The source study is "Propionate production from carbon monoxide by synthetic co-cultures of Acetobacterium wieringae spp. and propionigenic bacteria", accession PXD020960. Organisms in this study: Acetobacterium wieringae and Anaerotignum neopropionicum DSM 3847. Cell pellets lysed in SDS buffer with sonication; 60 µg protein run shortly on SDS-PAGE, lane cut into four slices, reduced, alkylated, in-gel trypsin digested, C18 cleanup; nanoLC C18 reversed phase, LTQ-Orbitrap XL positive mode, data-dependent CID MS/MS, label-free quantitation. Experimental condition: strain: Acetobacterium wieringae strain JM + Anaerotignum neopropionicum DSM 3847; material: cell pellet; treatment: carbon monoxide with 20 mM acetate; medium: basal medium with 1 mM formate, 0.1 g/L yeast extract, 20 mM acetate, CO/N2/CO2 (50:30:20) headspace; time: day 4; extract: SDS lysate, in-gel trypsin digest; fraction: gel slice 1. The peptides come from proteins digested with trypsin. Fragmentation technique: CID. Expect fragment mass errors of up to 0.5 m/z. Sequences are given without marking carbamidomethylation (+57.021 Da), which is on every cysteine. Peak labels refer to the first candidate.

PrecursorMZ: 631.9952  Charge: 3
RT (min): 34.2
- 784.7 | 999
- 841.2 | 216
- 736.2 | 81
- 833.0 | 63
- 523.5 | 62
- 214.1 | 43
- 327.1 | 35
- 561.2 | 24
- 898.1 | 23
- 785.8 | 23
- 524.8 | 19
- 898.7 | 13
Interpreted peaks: 736.2 (y13 2+), 784.7 (y14 2+), 523.5 (y14 3+), 841.2 (y15 2+), 561.2 (y15 3+), 898.1 (y16 2+), 214.1 (b2), 327.1 (b3)
Top candidate: VNIPPVLHMGSCVDISR, probability 0.90
Precursor mass error: +1.9 ppm
Explained intensity: 93%
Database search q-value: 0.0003
Precursor neutral mass: 1892.964 Da